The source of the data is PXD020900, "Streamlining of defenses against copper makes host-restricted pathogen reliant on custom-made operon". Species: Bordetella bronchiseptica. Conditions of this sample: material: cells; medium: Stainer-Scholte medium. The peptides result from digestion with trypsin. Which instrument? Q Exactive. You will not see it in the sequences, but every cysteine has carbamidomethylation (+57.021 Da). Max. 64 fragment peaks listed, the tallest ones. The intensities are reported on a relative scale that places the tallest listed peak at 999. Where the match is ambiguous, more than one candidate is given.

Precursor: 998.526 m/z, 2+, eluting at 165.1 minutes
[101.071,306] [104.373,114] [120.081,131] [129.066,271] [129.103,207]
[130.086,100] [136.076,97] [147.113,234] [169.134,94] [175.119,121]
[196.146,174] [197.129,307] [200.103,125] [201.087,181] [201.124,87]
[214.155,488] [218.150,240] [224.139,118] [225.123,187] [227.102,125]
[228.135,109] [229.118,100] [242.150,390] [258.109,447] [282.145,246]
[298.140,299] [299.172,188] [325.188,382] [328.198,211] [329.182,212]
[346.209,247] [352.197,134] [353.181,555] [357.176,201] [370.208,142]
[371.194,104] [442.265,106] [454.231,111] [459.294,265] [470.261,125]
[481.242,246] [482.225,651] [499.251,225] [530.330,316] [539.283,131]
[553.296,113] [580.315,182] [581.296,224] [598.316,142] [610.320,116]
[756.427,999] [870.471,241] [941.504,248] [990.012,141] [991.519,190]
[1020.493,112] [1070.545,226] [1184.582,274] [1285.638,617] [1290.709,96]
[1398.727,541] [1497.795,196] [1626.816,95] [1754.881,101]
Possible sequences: {"QLGAEVLTNEANPEALQAK": 0.90}
Molecular formula: C85H142N24O31 | Calculated mass: 1995.0273 Da | Source protein: Tripartite tricarboxylate transporter family receptor (L490_3794, A0ABR4RB56) | Species: Bordetella bronchiseptica
Peaks accounted for:
101.071  a1
129.066  GA internal
129.103  y1-H2O
130.086  y1-NH3
147.113  y1
200.103  QA internal
201.087  AE internal
201.124  y2-NH3
214.155  a2
218.150  y2
224.139  b2-H2O
225.123  b2-NH3
227.102  PE internal
229.118  EV internal
242.150  b2
258.109  GAE internal
282.145  b3-NH3
298.140  PEA internal
299.172  b3
328.198  y3-H2O
329.182  y3-NH3
346.209  y3
352.197  b4-H2O
353.181  b4-NH3
357.176  GAEV internal
370.208  b4
371.194  LGAE internal
442.265  y4-NH3
459.294  y4
481.242  b5-H2O
482.225  b5-NH3
499.251  b5
530.330  y5
539.283  PEALQ internal
580.315  b6-H2O
581.296  b6-NH3
598.316  b6
610.320  PEALQA internal
756.427  y7
870.471  y8
941.504  y9
990.012  parent-NH3++
1070.545  y10
1184.582  y11
1285.638  y12
1398.727  y13
1497.795  y14
1626.816  y15
1754.881  y17